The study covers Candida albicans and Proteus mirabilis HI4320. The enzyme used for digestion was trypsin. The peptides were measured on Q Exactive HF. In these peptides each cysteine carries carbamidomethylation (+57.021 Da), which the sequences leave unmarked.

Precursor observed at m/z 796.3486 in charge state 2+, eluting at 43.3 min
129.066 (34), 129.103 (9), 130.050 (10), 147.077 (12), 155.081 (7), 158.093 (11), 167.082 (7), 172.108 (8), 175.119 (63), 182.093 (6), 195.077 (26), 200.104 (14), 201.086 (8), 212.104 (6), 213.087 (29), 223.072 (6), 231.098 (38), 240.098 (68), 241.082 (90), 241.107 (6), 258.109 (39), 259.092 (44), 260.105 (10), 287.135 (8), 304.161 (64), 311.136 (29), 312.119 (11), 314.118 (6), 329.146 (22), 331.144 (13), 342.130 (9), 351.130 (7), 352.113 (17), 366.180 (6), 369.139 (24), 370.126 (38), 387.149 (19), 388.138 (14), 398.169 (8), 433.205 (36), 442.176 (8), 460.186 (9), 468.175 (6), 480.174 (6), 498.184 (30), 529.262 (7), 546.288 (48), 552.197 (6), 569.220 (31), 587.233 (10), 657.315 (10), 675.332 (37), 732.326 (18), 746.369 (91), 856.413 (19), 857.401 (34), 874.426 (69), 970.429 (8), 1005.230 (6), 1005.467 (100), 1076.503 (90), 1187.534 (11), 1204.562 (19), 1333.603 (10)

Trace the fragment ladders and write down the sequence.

Precursor m/z 796.3486, charge 2+, neutral mass 1590.683 Da.

Series: y; read from: C-terminus; start: water plus a proton (19.018):
y1 175.119: +156.101 = R
y2 304.161: +129.042 = E
y3 433.205: +129.044 = E
y4 546.288: +113.083 = L/I
y5 675.332: +129.044 = E
y6 746.369: +71.037 = A
y7 874.426: +128.057 = Q
y8 1005.467: +131.041 = M
y9 1076.503: +71.036 = A
y10 1204.562: +128.059 = Q
y11 1333.603: +129.041 = E
Remaining mass between the last y ion and MH+: 258.09 = tentatively E + E

b series, reading in from the N-terminus, initial value a proton (1.007):
b2 259.092: +258.085 = tentatively E + E
b3 388.138: +129.046 = E
b5 587.233: +199.095 = perhaps A + Q (order unknown)

These singly charged ions give only part of the sequence: (258.085 Da)EQAMQAELEER. L = Leu or Ile.

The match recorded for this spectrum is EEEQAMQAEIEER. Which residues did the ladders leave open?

EE accounts for the 258.085 gap (calc. 258.085).
The peptide's calculated mass is 1590.683 Da.

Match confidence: firm, 99%
Ion assignments: 158.093: y1-NH3; 172.108: internal-QA-CO; 175.119: y1; 200.104: internal-QA; 201.086: internal-AE; 231.098: a2; 240.098: internal-EQ-H2O; 241.082: b2-H2O; 258.109: internal-EQ; 259.092: b2; 260.105: internal-MQ; 287.135: y2-NH3; 304.161: y2; 311.136: internal-EQA-H2O; 329.146: internal-EQA; 331.144: internal-QAM; 369.139: internal-EEQ-H2O; 370.126: b3-H2O; 387.149: internal-EEQ; 388.138: b3; 433.205: y3; 460.186: internal-EQAM; 498.184: b4-H2O; 529.262: y4-NH3; 546.288: y4; 569.220: b5-H2O; 587.233: b5; 657.315: y5-H2O; 675.332: y5; 746.369: y6; 856.413: y7-H2O; 857.401: y7-NH3; 874.426: y7; 1005.467: y8; 1076.503: y9; 1187.534: y10-NH3; 1204.562: y10; 1333.603: y11